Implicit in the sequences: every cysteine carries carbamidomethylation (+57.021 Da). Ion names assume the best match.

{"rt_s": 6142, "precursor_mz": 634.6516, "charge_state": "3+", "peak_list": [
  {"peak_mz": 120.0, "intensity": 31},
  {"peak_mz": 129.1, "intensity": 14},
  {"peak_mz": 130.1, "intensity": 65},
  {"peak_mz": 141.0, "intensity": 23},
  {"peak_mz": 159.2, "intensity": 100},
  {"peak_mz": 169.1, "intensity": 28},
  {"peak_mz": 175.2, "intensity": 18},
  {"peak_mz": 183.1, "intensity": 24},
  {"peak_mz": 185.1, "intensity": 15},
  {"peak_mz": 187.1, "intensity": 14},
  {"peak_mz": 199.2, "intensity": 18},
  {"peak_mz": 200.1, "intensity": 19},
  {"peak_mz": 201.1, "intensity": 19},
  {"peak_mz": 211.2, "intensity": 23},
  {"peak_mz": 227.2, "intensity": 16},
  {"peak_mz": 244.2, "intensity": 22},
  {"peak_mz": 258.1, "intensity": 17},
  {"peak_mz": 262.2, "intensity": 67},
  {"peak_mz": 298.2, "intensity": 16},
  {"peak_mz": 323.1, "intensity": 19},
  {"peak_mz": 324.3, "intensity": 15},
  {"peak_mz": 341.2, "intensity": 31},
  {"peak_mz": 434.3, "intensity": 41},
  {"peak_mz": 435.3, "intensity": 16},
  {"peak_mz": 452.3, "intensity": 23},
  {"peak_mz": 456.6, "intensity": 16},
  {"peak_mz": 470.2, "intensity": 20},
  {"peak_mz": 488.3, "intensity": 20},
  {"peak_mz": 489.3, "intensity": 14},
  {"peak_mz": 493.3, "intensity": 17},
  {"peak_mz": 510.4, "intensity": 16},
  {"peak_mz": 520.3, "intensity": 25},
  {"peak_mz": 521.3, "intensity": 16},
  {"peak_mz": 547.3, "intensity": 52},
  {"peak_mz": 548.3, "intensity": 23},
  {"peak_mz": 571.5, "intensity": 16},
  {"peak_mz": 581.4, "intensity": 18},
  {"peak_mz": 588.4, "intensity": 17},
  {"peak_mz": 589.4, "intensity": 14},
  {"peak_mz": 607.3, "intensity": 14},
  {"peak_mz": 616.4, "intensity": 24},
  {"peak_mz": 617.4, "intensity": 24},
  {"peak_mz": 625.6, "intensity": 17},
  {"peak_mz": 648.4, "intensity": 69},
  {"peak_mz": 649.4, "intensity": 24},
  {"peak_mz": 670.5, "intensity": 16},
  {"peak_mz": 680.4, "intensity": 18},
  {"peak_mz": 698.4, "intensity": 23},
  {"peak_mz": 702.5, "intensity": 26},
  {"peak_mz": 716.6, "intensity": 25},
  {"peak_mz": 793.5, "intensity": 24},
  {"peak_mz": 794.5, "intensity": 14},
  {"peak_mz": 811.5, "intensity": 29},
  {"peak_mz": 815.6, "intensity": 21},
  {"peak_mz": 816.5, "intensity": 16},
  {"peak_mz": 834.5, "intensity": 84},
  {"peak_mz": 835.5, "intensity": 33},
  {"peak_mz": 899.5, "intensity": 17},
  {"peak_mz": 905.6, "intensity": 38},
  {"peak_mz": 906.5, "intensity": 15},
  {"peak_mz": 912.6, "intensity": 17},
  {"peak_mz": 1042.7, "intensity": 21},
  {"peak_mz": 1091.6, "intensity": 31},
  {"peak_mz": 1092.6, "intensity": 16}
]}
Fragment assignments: 175.2 y(1) +R | 262.2 y(2) +S | 434.3 y(4) +GD | 547.3 y(5) +L | 648.4 y(6) +T | 834.5 y(7) +W | 905.6 y(8) +A | 1091.6 y(9) +W | 201.1 b(2) +EA | 258.1 b(3) +G | 488.3 b(5) +TE | 698.4 b(7) +PL | 811.5 b(8) +I | 244.2 y(2)-H2O | 183.1 b(2)-H2O | 341.2 b(4)-H2O | 470.2 b(5)-H2O | 159.2 Imm-W | 435.3 y(4) 13C | 548.3 y(5) 13C | 649.4 y(6) 13C | 835.5 y(7) 13C | 906.5 y(8) 13C | 1092.6 y(9) 13C
Best candidate: EAGTEPLIWAWTLGDSR
Conf.: 0.99
PTMs: none
Monoisotopic mass: 1900.9319 Da
Error: +0.5 ppm
Order not fixed by the main ion series: E1-A2, T4-E5, P6-L7, G14-D15

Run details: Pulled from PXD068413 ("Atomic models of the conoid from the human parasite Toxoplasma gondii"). Sample from Toxoplasma gondii. For digestion, trypsin was used. Acquisition instrument: Orbitrap Eclipse. Expect fragment mass errors of up to 0.5 m/z.